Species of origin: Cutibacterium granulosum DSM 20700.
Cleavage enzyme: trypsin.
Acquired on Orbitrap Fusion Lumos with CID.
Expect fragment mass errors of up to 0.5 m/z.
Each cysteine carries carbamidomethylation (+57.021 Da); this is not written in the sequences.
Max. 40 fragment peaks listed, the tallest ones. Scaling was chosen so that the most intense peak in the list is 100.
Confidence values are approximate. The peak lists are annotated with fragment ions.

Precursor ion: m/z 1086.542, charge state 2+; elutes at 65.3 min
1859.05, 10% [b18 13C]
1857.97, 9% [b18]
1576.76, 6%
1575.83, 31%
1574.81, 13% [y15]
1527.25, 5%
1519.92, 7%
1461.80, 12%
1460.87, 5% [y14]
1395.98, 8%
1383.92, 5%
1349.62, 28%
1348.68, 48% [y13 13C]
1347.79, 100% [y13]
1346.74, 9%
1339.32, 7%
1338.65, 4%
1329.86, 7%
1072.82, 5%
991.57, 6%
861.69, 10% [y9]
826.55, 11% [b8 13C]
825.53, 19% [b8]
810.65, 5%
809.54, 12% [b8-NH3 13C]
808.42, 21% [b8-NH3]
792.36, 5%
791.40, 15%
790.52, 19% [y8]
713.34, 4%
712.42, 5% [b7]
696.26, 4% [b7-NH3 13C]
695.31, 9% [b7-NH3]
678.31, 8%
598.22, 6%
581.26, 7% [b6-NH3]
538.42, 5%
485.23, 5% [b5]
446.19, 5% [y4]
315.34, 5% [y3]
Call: AGLNEINLPEMQ[Deamidated]AGSSIMPAK
Reliability: moderate
Runners-up: AGLNEIN[Deamidated]LPEMQAGSSIMPAK [very low]
Too few site-determining ions to place the modification firmly.
Observed mass: 2171.069 Da